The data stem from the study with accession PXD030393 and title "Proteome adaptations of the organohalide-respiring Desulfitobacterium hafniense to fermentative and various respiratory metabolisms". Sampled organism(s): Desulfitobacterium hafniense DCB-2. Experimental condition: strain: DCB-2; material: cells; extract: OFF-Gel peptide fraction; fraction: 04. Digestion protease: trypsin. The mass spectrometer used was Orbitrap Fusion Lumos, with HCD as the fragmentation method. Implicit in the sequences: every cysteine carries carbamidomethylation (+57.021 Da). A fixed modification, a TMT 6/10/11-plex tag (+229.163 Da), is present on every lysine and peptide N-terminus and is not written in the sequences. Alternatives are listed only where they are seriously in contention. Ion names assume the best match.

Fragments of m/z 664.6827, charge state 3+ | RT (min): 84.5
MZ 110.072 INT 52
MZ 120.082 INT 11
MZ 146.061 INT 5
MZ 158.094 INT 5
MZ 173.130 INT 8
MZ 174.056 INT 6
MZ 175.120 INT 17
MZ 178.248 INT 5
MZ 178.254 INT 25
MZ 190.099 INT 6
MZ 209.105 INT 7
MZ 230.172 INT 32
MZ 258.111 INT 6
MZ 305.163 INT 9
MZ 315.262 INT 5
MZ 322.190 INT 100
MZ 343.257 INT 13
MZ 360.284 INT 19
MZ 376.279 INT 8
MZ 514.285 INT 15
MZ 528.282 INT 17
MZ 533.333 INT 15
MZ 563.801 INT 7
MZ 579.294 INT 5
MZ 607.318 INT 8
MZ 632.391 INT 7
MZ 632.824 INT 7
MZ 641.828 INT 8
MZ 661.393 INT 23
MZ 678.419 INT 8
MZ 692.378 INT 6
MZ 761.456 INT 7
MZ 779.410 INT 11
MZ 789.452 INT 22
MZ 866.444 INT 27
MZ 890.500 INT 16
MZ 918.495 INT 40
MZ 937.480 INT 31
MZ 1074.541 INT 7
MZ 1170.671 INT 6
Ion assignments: 175.120 (y1), 322.190 (y2), 579.294 (y5), 692.378 (y6), 779.410 (y7), 866.444 (y8), 937.480 (y9), 1074.541 (y10), 343.257 (b1), 533.333 (b2), 661.393 (b3), 789.452 (b4), 918.495 (b5), 528.282 (b6++), 563.801 (b7++), 607.318 (b8++), 158.094 (y1-NH3), 305.163 (y2-NH3), 641.828 (b9-H2O++), 315.262 (a1), 761.456 (a4), 890.500 (a5), 209.105 (int HA), 258.111 (int QE), 110.072 (imm. H), 120.082 (imm. F), 230.172 (whole tag)
Best match: LW(kyn)QQEHASSLAADFR [very likely]
Modifications: oxidation to kynurenine on W2 | Formula: C85[13C]4H135N24[15N]O27 | Theoretical neutral mass: 1991.0064 Da | Precursor mass error: +10.0 ppm | Share of listed intensity explained: 80% | Protein: Putative formate dehydrogenase formation protein FdhE (Dhaf_4268, B8FUK3) | Residues: 31-45 | Stretches of unproven order: A11-D13